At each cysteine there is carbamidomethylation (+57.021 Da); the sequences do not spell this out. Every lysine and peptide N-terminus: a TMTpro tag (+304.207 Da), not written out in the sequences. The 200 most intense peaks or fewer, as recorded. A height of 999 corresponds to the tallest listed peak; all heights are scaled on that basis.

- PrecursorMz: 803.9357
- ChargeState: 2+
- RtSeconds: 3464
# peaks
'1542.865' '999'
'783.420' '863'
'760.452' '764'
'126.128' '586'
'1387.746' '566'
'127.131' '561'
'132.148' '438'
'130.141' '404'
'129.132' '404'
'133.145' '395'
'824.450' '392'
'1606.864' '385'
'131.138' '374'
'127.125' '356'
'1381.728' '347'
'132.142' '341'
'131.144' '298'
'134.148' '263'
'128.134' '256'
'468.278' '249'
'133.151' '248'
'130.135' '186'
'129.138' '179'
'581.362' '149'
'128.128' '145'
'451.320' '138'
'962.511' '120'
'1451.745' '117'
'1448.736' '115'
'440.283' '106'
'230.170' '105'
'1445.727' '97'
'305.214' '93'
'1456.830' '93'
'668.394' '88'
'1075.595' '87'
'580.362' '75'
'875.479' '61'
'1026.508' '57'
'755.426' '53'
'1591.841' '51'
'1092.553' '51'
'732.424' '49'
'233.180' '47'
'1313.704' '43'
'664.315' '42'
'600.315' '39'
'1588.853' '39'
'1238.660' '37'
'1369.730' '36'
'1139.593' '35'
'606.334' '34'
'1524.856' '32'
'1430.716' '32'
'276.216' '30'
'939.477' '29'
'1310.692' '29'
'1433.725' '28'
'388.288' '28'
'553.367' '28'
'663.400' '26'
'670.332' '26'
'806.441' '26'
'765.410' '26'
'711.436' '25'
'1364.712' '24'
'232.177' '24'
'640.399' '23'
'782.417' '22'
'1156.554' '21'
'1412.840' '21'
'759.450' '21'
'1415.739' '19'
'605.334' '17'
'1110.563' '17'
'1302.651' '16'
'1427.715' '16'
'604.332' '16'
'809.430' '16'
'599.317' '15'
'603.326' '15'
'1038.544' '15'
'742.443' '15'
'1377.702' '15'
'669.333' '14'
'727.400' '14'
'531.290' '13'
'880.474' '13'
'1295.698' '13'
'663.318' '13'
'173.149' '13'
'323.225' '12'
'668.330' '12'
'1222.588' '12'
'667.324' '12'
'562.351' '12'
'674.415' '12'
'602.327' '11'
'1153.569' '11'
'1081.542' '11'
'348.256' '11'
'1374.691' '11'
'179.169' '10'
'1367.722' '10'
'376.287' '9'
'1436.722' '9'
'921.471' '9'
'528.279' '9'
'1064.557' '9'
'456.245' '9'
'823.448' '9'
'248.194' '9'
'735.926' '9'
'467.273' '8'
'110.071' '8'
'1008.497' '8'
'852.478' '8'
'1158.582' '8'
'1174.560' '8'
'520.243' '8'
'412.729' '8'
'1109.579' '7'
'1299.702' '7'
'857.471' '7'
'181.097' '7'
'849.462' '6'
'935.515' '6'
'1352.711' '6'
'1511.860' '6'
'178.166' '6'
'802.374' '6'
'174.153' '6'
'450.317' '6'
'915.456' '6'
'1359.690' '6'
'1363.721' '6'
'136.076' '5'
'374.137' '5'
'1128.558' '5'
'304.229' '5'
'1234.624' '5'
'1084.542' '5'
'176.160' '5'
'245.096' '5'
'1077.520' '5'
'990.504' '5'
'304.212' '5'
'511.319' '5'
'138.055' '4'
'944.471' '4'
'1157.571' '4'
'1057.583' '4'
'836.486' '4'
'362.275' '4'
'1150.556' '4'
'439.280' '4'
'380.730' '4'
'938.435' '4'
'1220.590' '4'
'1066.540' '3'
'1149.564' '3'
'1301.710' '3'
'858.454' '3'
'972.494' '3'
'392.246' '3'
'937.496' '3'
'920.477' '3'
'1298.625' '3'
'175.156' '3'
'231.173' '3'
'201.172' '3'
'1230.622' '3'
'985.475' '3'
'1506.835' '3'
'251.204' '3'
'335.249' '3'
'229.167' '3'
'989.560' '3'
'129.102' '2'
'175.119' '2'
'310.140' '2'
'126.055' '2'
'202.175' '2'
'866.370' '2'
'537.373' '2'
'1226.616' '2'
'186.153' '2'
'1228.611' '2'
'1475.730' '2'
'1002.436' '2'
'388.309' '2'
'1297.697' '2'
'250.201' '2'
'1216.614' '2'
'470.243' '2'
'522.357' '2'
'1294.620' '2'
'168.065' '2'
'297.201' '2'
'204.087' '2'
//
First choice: YLSDPM[Oxidation]EK
Certainty: firm, 99%
Modified residues: oxidation on M6; Elemental formula: C59[13C]14H117N11[15N]4O22S; Calculated monoisotopic mass: 1605.8569 Da; Bond coverage: 7 of 7; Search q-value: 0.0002; Protein: Synaptoporin (Synpr, P22831); Location: 210-217; Taxon: Rattus norvegicus; Order taken from the database: none
Labelled peaks:
- 451.320: y1
- 580.362: y2
- 727.400: y3
- 824.450: y4
- 412.729: y4++
- 939.477: y5
- 470.243: y5++
- 1026.508: y6
- 1139.593: y7
- 468.278: b1
- 581.362: b2
- 668.394: b3
- 783.420: b4
- 880.474: b5
- 1156.554: b7
- 562.351: y2-H2O
- 663.400: y3-CH4SO
- 760.452: y4-CH4SO
- 806.441: y4-H2O
- 380.730: y4-CH4SO++
- 875.479: y5-CH4SO
- 921.471: y5-H2O
- 962.511: y6-CH4SO
- 1008.497: y6-H2O
- 1075.595: y7-CH4SO
- 765.410: b4-H2O
- 1092.553: b7-CH4SO
- 440.283: a1
- 553.367: a2
- 640.399: a3
- 755.426: a4
- 852.478: a5
- 1128.558: a7
- 1606.864: precursor
- 374.137: internal PM[Oxidation]E
- 136.076: imm. Y
- 305.214: cleaved tag
- 126.128: tag reporter
- 127.125: tag reporter
- 127.131: tag reporter
- 128.128: tag reporter
- 128.134: tag reporter
- 129.132: tag reporter
- 129.138: tag reporter
- 130.135: tag reporter
- 130.141: tag reporter
- 131.138: tag reporter
- 131.144: tag reporter
- 132.142: tag reporter
- 132.148: tag reporter
- 133.145: tag reporter
- 133.151: tag reporter
- 134.148: tag reporter

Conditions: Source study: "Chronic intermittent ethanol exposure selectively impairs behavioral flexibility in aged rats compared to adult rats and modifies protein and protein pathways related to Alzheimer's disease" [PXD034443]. The analysed material came from Rattus norvegicus. Sample conditions: material: hippocampus; time: young adult (8 weeks old at start); tmt mix: ethanol gavage and water gavage rats; fraction: 1. Enzyme used for proteolysis: trypsin. Analysis was carried out on Q Exactive HF.